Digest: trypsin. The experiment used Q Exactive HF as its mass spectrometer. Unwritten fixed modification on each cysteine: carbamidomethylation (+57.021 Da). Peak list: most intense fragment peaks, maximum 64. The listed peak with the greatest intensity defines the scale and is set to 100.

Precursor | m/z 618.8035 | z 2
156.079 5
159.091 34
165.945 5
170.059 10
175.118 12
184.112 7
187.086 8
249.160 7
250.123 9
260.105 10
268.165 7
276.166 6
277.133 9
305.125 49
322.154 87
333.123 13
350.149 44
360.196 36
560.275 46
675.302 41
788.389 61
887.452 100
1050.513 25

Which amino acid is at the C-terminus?
Residue: arginine (R).

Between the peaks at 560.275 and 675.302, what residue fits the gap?
The spacing of 115.027 matches aspartate (D), whose residue mass is 115.027.

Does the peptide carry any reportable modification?
No, nothing to report.

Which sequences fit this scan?
WYVIDAEGQR
How sure: very high

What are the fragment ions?
159.091 imm. W, 175.118 y1, 322.154 a2, 350.149 b2, 360.196 y3, 560.275 y5, 675.302 y6, 788.389 y7, 887.452 y8, 1050.513 y9

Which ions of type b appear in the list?
b2.